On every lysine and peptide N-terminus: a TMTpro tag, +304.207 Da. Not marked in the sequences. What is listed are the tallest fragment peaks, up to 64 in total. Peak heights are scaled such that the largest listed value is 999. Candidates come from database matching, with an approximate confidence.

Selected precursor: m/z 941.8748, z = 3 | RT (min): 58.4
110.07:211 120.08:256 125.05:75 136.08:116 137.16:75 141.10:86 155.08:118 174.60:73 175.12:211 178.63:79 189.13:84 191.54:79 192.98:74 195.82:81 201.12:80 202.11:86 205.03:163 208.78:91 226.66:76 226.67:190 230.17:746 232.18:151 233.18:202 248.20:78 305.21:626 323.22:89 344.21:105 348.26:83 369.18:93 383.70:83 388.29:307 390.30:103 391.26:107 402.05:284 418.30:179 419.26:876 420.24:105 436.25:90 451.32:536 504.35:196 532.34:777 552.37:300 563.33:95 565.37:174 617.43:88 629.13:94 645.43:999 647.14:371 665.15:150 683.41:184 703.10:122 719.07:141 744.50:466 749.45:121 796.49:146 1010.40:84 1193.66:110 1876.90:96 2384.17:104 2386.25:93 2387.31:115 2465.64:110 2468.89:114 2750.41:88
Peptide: NILVFGEDGSGKTTLMTK [0.90]
Modified residues: only the fixed ones; Elemental formula: C107[13C]21H214N24[15N]6O37S; Monoisotopic mass: 2822.6034 Da; Precursor mass error: -0.3 ppm; Matched intensity: 45%; Source protein: Cytoplasmic dynein 1 light intermediate chain 2 (DYNC1LI2, O43237); Organism: Homo sapiens
Annotated peaks: b3 645.43; b1 419.26; b2 532.34; tag ion 305.21; y1 451.32; b4 744.50; y2 552.37; Imm-F 120.08; a2 504.35; y3 683.41; y4 796.49; a1 391.26; a3 617.43

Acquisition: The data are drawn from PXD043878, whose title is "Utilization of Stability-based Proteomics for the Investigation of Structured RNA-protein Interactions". Sampled organism(s): Homo sapiens. Sample conditions: strain: LNCaP; material: nuclear lysate. The enzyme used for digestion was trypsin. MS/MS on Orbitrap Exploris 480, fragmentation by HCD.